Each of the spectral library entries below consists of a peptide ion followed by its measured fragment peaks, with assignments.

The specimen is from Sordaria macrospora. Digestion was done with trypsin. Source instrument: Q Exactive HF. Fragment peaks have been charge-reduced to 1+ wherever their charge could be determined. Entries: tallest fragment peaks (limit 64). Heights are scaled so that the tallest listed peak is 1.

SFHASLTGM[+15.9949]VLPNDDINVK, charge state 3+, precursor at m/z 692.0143
```
147.1132,0.03 "y1"
159.1131,0.02
173.1293,0.02 "SL-CO internal"
175.1196,0.03
185.1650,0.03 "VL-CO internal"
187.1084,0.02
201.1242,0.03 "SL internal"
212.1039,0.02 "PN internal"
213.1608,0.02 "VL internal"
215.1404,0.02 "LT internal"
243.1348,0.03
244.1312,0.03
246.1826,0.02 "y2"
249.1603,0.03
282.1808,0.05
327.1316,0.02 "PND internal"
360.2261,0.06 "y3"
372.1684,0.04 "b3"
428.7218,0.02
442.1567,0.08 "PNDD internal"
442.7189,0.02
443.2087,0.05 "b4"
449.2228,0.02 "y8-NH3++"
473.3071,0.04 "y4"
514.2793,0.02 "y9++"
530.2311,0.03 "b5"
555.2433,0.04 "PNDDI internal"
588.3352,0.04 "y5"
625.3102,0.03 "b6-H2O"
643.3200,0.05 "b6"
652.2664,0.03
669.2782,0.07
703.3646,0.05 "y6"
707.3484,0.02 "y13-H2O++"
726.3619,0.03 "b7-H2O"
740.3625,0.03
744.3621,0.04 "b7"
751.3325,0.02
768.3525,0.08
783.3790,0.13 "b8-H2O"
801.3897,0.19 "b8"
817.4083,0.09 "y7"
827.4351,0.03
856.4391,0.03
884.4224,0.05 "b9-CH4SO"
897.4398,0.05 "y8-NH3"
914.4592,1.00 "y8"
930.4167,0.10 "b9-H2O"
948.4251,0.50 "b9"
955.5062,0.02
959.4755,0.02
967.4640,0.05
968.4797,0.02
983.4982,0.03 "b10-CH4SO"
995.4636,0.05
1019.5037,0.04 "a10"
1027.5468,0.08 "y9"
1047.4940,0.22 "b10"
1160.5862,0.03 "b11"
1171.6376,0.02
1382.7378,0.35
1576.6831,0.02
1663.7155,0.13
1776.8053,0.04
```
Probability correct: 99%